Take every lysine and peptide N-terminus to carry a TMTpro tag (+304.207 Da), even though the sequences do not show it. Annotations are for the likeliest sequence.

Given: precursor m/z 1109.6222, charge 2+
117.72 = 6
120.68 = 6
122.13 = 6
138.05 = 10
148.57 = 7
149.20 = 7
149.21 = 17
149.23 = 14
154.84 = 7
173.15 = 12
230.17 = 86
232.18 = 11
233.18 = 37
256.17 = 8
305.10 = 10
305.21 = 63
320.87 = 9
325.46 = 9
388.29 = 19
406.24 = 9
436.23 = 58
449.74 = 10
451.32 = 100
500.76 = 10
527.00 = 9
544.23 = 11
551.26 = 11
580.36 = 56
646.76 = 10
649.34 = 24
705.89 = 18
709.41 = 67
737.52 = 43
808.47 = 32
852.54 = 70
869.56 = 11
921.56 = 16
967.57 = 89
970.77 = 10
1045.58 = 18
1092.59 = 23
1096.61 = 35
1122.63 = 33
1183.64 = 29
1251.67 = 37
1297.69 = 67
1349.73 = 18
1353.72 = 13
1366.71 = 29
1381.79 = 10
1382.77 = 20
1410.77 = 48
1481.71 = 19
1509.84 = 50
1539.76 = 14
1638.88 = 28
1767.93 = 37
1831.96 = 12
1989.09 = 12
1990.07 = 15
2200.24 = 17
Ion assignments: {"451.32": "y1 +K", "580.36": "y2 +E", "709.41": "y3 +E", "808.47": "y4 +V", "921.56": "y5 +L", "1122.63": "y7 +SN", "1251.67": "y8 +E", "1366.71": "y9 +D", "737.52": "b1 +K", "852.54": "b2 +D", "967.57": "b3 +D", "1096.61": "b4 +E", "1183.64": "b5 +S", "1297.69": "b6 +N", "649.34": "b6^2", "1410.77": "b7 +L", "705.89": "b7^2", "1509.84": "b8 +V", "1638.88": "b9 +E", "1767.93": "b10 +E", "1382.77": "a7", "305.21": "cleaved tag"}
Match: KDDESNLVEEK [99%]
Modifications: only the fixed ones
Chemical formula: C77[13C]21H163N17[15N]6O33
Calculated monoisotopic mass: 2217.2310 Da
Intensity explained: 62%
Species: Mus musculus
Precursor neutral mass: 2217.230 Da
Order taken from the database: none

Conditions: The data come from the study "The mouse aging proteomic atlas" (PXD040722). Taxon: Mus musculus. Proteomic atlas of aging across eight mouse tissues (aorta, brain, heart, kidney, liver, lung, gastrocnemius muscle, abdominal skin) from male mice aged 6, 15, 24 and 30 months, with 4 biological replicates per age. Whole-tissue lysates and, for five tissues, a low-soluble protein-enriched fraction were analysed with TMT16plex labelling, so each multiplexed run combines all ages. The sample: strain: C57BL/6J; genotype: wild type; mixed in run: ages 6, 15, 24 and 30 months. Proteolytic enzyme: trypsin. Acquisition was done on Orbitrap Fusion Lumos.